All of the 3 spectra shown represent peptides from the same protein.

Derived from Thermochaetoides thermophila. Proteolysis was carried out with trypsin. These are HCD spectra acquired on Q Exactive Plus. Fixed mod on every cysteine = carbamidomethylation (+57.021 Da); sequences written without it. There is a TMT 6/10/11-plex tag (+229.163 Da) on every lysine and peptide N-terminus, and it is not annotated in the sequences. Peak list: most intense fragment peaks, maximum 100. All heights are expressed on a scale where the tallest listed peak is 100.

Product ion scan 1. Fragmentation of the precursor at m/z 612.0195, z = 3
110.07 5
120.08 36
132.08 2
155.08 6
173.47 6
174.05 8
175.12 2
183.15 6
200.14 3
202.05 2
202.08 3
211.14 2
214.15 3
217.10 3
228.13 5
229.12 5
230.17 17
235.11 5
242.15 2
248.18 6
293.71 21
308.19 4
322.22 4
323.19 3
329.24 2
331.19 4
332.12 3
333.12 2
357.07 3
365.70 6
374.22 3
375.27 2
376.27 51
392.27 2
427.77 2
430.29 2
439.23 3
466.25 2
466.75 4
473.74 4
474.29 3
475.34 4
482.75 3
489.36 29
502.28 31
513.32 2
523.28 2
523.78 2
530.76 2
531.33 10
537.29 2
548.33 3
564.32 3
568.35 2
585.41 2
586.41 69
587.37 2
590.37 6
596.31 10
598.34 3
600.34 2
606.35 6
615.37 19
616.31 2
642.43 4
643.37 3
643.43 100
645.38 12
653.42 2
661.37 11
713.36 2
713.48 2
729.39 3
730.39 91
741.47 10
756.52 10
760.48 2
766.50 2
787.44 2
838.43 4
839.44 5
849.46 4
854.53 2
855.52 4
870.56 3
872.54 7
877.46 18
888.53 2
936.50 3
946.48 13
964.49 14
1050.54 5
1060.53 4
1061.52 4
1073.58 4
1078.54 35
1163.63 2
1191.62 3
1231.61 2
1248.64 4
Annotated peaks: {"376.27": "y1 +K", "489.36": "y2 +L", "586.41": "y3 +P", "293.71": "y3++", "643.43": "y4 +G", "322.22": "y4++", "756.52": "y5 +L", "870.56": "y6 +N", "374.22": "b2 +SG", "502.28": "b3 +Q", "615.37": "b4 +L", "730.39": "b5 +D", "877.46": "b6 +F", "964.49": "b7 +S", "1078.54": "b8 +N", "1191.62": "b9 +L", "1248.64": "b10 +G", "598.34": "b4-NH3", "713.36": "b5-NH3", "946.48": "b7-H2O", "1060.53": "b8-H2O", "1061.52": "b8-NH3", "1231.61": "b10-NH3", "474.29": "a3", "587.37": "a4", "849.46": "a6", "936.50": "a7", "1050.54": "a8", "1163.63": "a9", "606.35": "precursor-NH3+++", "155.08": "internal GP", "183.15": "internal PL-CO", "200.14": "internal NL-CO", "202.08": "internal SN", "211.14": "internal PL", "214.15": "internal QL-CO", "217.10": "internal FS-H2O", "228.13": "internal NL", "229.12": "internal LD", "235.11": "internal FS", "242.15": "internal QL", "120.08": "imm. F", "230.17": "whole tag"}
Candidates:
- SGQLDFSNLGPLK, 0.99

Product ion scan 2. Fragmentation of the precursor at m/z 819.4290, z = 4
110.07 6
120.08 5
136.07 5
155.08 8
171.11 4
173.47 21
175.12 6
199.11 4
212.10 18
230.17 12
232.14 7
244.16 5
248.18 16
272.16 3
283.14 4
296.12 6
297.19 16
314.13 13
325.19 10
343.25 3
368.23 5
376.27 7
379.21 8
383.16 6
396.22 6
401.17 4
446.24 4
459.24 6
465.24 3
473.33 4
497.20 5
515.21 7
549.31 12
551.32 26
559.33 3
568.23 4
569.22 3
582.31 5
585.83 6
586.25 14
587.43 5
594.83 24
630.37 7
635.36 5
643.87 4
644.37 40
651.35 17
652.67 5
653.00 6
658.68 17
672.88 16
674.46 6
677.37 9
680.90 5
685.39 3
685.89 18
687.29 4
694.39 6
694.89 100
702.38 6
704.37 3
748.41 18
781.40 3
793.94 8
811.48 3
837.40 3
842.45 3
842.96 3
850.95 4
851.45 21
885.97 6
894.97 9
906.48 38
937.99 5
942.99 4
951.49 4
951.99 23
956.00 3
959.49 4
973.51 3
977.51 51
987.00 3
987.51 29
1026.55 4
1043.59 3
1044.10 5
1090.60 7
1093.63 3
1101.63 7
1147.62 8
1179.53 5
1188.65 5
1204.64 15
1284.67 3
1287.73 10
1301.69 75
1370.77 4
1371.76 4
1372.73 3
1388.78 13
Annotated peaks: {"175.12": "y1 +R", "232.14": "y2 +G", "379.21": "y3 +F", "549.31": "y5 +GL", "677.37": "y6 +Q", "748.41": "y7 +A", "906.48": "y9 +SA", "977.51": "y10 +A", "1090.60": "y11 +I", "1147.62": "y12 +G", "1204.64": "y13 +G", "1301.69": "y14 +P", "651.35": "y14++", "1372.73": "y15 +A", "587.43": "b1 +K", "674.46": "b2 +S", "1101.63": "b7", "551.32": "b7++", "594.83": "b8++ +S", "1287.73": "b9 +V", "644.37": "b9++", "1388.78": "b10 +T", "694.89": "b10++", "793.94": "b12++ +PT", "851.45": "b13++ +D", "894.97": "b14++ +S", "951.99": "b15++ +N", "987.51": "b16++ +A", "1284.67": "y14-NH3", "585.83": "b8-H2O++", "635.36": "b9-H2O++", "1370.77": "b10-H2O", "1371.76": "b10-NH3", "685.89": "b10-H2O++", "842.45": "b13-H2O++", "885.97": "b14-H2O++", "942.99": "b15-H2O++", "155.08": "internal PG", "171.11": "internal GI", "199.11": "internal TP", "212.10": "internal PGG", "272.16": "internal IAS", "283.14": "internal NAP", "296.12": "internal PTD-H2O", "314.13": "internal PTD", "325.19": "internal PGGI", "396.22": "internal PGGIA", "401.17": "internal PTDS", "515.21": "internal PTDSN", "586.25": "internal PTDSNA", "120.08": "imm. F", "230.17": "whole tag", "842.96": "b13-H2O++ iso1"}
Candidates:
- KSPGASDSVTPTDSNAPGGIASAAQGLFGR, 0.99

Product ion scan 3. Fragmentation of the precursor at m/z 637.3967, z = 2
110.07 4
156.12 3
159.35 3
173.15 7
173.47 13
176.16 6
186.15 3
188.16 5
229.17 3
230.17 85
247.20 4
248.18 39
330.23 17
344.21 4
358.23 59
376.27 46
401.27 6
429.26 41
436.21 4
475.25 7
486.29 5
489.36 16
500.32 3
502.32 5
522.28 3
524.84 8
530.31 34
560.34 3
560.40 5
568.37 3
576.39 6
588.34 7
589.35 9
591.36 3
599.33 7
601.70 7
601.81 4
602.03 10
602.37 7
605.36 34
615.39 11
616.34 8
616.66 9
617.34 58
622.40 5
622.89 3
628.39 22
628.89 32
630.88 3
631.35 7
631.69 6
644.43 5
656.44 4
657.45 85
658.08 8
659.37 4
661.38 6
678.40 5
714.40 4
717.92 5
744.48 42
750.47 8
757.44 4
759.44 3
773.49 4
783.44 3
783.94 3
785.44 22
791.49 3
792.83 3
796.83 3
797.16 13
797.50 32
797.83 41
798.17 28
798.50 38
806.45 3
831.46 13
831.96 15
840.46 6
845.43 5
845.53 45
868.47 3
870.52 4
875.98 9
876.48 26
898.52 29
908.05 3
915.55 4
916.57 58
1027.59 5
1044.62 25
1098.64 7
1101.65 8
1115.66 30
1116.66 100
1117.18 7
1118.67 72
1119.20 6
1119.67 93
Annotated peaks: {"376.27": "y1 +K", "489.36": "y2 +L", "560.40": "y3 +A", "657.45": "y4 +P", "744.48": "y5 +S", "845.53": "y6 +T", "916.57": "y7 +A", "358.23": "b1 +Q", "429.26": "b2 +A", "530.31": "b3 +T", "617.34": "b4 +S", "714.40": "b5 +P", "785.44": "b6 +A", "898.52": "b7 +L", "599.33": "b4-H2O", "330.23": "a1", "401.27": "a2", "502.32": "a3", "589.35": "a4", "757.44": "a6", "870.52": "a7", "628.39": "precursor-H2O++", "628.89": "precursor-NH3++", "230.17": "whole tag"}
Candidates:
- QATSPALK, 0.99

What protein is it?
DUF7918 domain-containing protein (CTHT_0042800, G0SAM4, Chaetomium thermophilum).

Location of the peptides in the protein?
QATSPALK (357-364), SGQLDFSNLGPLK (367-379), KSPGASDSVTPTDSNAPGGIASAAQGLFGR (485-514).

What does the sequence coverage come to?
51 of 606 residues; coverage 8%.